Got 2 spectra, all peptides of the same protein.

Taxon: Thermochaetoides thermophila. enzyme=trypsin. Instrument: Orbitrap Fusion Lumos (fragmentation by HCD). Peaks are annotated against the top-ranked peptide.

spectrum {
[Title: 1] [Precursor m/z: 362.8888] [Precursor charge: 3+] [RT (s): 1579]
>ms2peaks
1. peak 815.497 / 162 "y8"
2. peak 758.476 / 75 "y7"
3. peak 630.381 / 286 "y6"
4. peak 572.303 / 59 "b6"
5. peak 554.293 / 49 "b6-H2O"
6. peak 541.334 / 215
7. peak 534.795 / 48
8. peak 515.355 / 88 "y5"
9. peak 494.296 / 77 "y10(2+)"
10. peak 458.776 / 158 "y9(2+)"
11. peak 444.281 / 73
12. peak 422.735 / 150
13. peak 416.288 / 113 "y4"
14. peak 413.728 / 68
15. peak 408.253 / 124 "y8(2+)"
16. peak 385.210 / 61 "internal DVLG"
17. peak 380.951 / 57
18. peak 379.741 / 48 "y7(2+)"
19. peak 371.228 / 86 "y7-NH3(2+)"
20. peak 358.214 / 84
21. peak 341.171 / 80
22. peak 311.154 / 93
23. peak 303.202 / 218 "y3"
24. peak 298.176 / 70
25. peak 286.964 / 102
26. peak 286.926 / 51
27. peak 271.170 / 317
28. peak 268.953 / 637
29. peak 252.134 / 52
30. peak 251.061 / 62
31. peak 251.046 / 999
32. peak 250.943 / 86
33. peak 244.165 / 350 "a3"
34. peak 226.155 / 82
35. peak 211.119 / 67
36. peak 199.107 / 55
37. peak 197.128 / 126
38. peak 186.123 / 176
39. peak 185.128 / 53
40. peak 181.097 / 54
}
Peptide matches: {"VATGKDVLGVK": "99%"}

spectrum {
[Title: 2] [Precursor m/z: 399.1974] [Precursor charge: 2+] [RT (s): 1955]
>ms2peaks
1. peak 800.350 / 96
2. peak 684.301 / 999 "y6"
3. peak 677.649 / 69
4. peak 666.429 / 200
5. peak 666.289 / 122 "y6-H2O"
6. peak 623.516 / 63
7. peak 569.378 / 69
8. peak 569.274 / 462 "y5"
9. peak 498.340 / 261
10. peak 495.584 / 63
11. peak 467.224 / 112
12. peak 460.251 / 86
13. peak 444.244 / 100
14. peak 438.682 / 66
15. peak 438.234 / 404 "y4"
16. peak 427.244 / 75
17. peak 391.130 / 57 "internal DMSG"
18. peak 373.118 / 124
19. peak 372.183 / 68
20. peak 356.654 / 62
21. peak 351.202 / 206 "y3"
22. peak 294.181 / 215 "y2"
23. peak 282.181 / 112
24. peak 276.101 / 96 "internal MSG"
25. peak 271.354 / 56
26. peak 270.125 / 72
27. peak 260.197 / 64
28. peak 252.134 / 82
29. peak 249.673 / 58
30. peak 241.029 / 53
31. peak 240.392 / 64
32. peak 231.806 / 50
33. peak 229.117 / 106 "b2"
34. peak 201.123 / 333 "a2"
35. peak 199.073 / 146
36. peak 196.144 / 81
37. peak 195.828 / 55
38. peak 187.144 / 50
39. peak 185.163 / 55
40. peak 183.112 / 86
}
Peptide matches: {"IDMSGFK": "99%"}

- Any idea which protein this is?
  Clustered mitochondria protein homolog (CLU1, G0S6Y4, Chaetomium thermophilum).

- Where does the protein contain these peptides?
  VATGKDVLGVK (429-439), IDMSGFK (656-662).

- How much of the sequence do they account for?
  Coverage = 18/1276 residues = 1%.